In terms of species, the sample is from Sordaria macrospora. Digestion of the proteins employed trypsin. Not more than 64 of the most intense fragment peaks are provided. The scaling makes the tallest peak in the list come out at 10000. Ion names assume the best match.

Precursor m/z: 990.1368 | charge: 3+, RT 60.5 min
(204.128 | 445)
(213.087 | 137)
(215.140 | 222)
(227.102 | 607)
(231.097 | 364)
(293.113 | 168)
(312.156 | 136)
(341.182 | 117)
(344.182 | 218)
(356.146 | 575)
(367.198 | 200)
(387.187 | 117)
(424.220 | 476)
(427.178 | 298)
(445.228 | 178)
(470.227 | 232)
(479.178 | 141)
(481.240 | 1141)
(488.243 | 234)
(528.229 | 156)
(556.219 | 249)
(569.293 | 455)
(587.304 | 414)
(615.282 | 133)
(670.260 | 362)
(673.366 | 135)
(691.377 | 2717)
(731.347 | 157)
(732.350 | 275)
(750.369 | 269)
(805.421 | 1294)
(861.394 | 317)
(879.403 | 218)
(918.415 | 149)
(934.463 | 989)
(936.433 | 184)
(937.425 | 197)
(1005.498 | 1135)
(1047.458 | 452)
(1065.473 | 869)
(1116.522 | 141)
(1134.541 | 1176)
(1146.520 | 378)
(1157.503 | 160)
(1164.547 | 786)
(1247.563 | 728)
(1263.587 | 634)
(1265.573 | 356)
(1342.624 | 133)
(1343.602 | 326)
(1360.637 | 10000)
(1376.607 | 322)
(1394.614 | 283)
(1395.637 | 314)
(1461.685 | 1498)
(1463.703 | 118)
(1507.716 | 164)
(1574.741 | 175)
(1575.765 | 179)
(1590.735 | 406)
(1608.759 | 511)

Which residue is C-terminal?
That is lysine (K).

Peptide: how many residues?
Its length is 27 residues.

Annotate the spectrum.
y3 +YGK at 367.20 | y4 +G at 424.22 | y5 +G at 481.24 | y7 +PL at 691.38 | y8 +N at 805.42 | y9 +E at 934.46 | y10 +A at 1005.50 | y11 +E at 1134.54 | y12 +E at 1263.59 | y13 +P at 1360.64 | y14 +T at 1461.69 | y14++ at 731.35 | b2 +ET at 231.10 | b5 +KEV at 587.30 | b6 +Y at 750.37 | b7 +E at 879.40 | b8 +G at 936.43 | b9 +E at 1065.47 | b10 +V at 1164.55 | b13 +TEL at 1507.72 | b14 +T at 1608.76 | y11-H2O at 1116.52 | y13-H2O at 1342.62 | y13-NH3 at 1343.60 | b2-H2O at 213.09 | b3-H2O at 341.18 | b4-H2O at 470.23 | b5-H2O at 569.29 | b6-H2O at 732.35 | b7-H2O at 861.39 | b8-H2O at 918.42 | b9-H2O at 1047.46 | internal LT at 215.14 | internal PE at 227.10 | internal YE at 293.11 | internal TEL at 344.18 | internal PEE at 356.15 | internal GEVT at 387.19 | internal TELT at 445.23 | internal YEGE at 479.18

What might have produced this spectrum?
1. ETKEVYEGEVTELTPEEAENPLGGYGK - confident, 99%

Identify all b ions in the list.
b2, b5, b6, b7, b8, b9, b10, b13 and b14.

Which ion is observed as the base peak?
At m/z 1360.637 the ion is y13, which denotes the last 13 residues (PEEAENPLGGYGK), charge 1+.